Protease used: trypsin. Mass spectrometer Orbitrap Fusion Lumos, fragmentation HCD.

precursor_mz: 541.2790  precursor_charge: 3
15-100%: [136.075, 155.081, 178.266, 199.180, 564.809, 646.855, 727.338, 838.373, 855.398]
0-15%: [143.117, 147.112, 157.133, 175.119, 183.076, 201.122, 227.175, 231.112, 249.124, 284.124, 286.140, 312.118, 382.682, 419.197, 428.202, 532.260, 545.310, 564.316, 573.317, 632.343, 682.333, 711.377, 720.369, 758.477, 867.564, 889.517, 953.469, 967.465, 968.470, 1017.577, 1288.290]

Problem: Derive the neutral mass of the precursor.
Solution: Evaluating 3 × (m/z − 1.00728) gives 1620.815 Da.

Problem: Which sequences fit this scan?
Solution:
  EAEFQQMLEQLKK | 98%

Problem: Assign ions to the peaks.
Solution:
ion	m/z
y1	147.112
b2-H2O	183.076
b3-H2O	312.118
y9-H2O(2+)	564.316
y9-NH3(2+)	564.809
y9(2+)	573.317
y10(2+)	646.855
y11(2+)	711.377
y6	758.477
y7	889.517
y8	1017.577

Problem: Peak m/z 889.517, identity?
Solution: The peak at m/z 889.517 is the ion y7, which here means the last 7 residues (MLEQLKK), charge 1+.

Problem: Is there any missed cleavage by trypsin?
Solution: 1, namely after K12.